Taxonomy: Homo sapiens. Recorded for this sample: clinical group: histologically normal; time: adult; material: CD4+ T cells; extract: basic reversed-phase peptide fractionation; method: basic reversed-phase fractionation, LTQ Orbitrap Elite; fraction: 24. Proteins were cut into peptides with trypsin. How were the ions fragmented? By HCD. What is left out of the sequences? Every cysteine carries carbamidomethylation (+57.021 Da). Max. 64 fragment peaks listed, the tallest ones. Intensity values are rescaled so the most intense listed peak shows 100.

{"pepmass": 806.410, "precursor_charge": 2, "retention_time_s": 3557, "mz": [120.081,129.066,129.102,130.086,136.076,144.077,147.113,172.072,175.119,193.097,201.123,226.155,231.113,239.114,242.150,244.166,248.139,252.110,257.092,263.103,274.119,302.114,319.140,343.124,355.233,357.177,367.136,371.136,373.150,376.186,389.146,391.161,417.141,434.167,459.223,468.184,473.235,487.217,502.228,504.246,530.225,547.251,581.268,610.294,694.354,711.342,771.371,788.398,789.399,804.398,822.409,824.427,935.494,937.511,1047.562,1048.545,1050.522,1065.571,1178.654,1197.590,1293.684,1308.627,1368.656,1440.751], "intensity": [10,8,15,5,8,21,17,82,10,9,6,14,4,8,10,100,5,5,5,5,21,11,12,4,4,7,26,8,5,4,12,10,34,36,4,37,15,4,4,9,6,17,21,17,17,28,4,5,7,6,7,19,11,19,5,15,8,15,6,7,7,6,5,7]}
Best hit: (carb)-QFDIQLLTHNDPK
Confidence: secure
Next best: none in contention
PTMs: carbamylation on the N-terminus | Formula: C71H110N20O23 | Monoisotopic mass: 1610.8053 Da | Intensity explained: 75% | Source protein: Glutamate--cysteine ligase regulatory subunit (GCLM, P48507) | Location: 206-218 | Protein's organism: Homo sapiens | Measured neutral mass: 1610.805 Da
Matched peaks: 120.081 is immonium F; 129.102 is y1-H2O; 130.086 is y1-NH3; 144.077 is a1; 147.113 is y1; 172.072 is b1; 226.155 is y2-H2O; 239.114 is internal TH; 242.150 is internal IQ; 244.166 is y2; 252.110 is internal HN; 263.103 is internal FD; 302.114 is b2-NH3; 319.140 is b2; 355.233 is internal IQL; 357.177 is internal DIQ; 367.136 is internal HND; 376.186 is internal FDI; 417.141 is b3-NH3; 434.167 is b3; 468.184 is internal THND; 473.235 is y4; 504.246 is internal FDIQ; 530.225 is b4-NH3; 547.251 is b4; 610.294 is y5; 711.342 is y6; 771.371 is b6-NH3; 788.398 is b6; 824.427 is y7; 937.511 is y8; 1047.562 is y9-H2O; 1048.545 is y9-NH3; 1065.571 is y9; 1178.654 is y10; 1293.684 is y11; 1368.656 is b11; 1440.751 is y12